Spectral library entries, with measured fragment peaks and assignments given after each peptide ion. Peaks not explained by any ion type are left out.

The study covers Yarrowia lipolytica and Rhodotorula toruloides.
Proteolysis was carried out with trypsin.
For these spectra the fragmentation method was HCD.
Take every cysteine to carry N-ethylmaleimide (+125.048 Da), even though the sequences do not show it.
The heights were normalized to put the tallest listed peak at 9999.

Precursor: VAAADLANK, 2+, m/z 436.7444
```text
115.086[528] = internal-AA-CO
129.101[1059] = y1-H2O
130.086[331] = y1-NH3
143.081[443] = internal-AA
143.117[5473] = a2
147.111[659] = y1
171.112[5039] = b2
214.116[258] = internal-AAA
242.148[712] = b3
258.105[576] = internal-AAD
261.154[1599] = y2
300.154[597] = internal-ADL
315.165[264] = y3-NH3
332.191[1335] = y3
371.192[663] = internal-AADL
428.212[475] = b5
445.276[1277] = y4
560.302[1799] = y5
631.340[3254] = y6
685.343[325] = y7-NH3
702.378[9999] = y7
773.415[6005] = y8
```
Match confidence: 0.99